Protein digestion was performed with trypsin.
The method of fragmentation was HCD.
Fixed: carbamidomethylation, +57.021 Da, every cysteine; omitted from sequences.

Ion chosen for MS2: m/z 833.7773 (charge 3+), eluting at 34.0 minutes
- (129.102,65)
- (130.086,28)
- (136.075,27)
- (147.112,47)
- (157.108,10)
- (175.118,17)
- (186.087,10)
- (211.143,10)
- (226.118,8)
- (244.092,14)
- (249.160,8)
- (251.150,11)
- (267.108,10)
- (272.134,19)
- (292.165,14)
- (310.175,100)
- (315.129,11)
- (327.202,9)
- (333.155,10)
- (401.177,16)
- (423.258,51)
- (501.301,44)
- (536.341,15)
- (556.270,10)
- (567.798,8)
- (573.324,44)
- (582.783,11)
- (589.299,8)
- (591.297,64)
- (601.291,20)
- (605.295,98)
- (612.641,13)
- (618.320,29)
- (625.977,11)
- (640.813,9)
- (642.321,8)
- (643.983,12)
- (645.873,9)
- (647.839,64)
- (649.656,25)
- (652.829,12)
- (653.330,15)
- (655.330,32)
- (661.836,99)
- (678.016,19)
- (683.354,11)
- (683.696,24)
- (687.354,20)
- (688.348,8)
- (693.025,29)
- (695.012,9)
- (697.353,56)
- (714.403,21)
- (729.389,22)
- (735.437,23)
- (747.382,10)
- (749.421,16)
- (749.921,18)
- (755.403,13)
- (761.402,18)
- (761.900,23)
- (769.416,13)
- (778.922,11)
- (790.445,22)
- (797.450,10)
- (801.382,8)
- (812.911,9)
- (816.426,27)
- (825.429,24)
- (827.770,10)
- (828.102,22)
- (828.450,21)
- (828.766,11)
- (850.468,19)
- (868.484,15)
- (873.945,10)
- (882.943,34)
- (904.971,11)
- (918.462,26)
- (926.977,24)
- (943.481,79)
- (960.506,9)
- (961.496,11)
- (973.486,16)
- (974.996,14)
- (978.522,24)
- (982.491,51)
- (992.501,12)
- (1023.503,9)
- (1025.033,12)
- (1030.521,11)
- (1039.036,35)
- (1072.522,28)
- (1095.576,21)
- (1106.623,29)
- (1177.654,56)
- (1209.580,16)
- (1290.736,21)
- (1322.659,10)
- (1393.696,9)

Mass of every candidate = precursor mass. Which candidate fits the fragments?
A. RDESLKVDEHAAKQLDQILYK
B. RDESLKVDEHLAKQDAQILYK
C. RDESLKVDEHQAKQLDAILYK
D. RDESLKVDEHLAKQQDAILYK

B; RDESLKVDEHLAKQDAQILYK.

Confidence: 99%
Fragment ions:
| m/z | ion |
|---|---|
| 129.102 | y1-H2O |
| 130.086 | y1-NH3 |
| 136.075 | imm. Y |
| 147.112 | y1 |
| 244.092 | internal-QD |
| 251.150 | internal-HL |
| 267.108 | internal-EH |
| 272.134 | b2 |
| 292.165 | y2-H2O |
| 310.175 | y2 |
| 315.129 | internal-QDA |
| 401.177 | b3 |
| 423.258 | y3 |
| 536.341 | y4 |
| 601.291 | b5 |
| 605.295 | b10²⁺ |
| 645.873 | y11²⁺ |
| 652.829 | b11-H2O²⁺ |
| 653.330 | b11-H2O²⁺ 13C |
| 661.836 | b11²⁺ |
| 688.348 | b12-H2O²⁺ |
| 697.353 | b12²⁺ |
| 714.403 | y12²⁺ |
| 729.389 | b6 |
| 735.437 | y6 |
| 761.402 | b13²⁺ |
| 761.900 | b13²⁺ 13C |
| 778.922 | y13²⁺ |
| 816.426 | b14-H2O²⁺ |
| 825.429 | b14²⁺ |
| 827.770 | prec-H2O³⁺ |
| 828.102 | prec-NH3³⁺ |
| 828.450 | b7 |
| 850.468 | y7 |
| 873.945 | b15-H2O²⁺ |
| 882.943 | b15²⁺ |
| 918.462 | b16²⁺ |
| 943.481 | b8 |
| 960.506 | y8-H2O |
| 961.496 | y8-NH3 |
| 973.486 | b17-H2O²⁺ |
| 978.522 | y8 |
| 982.491 | b17²⁺ |
| 1030.521 | b18-NH3²⁺ |
| 1039.036 | b18²⁺ |
| 1072.522 | b9 |
| 1095.576 | b19²⁺ |
| 1106.623 | y9 |
| 1177.654 | y10 |
| 1209.580 | b10 |
| 1290.736 | y11 |
| 1322.659 | b11 |
| 1393.696 | b12 |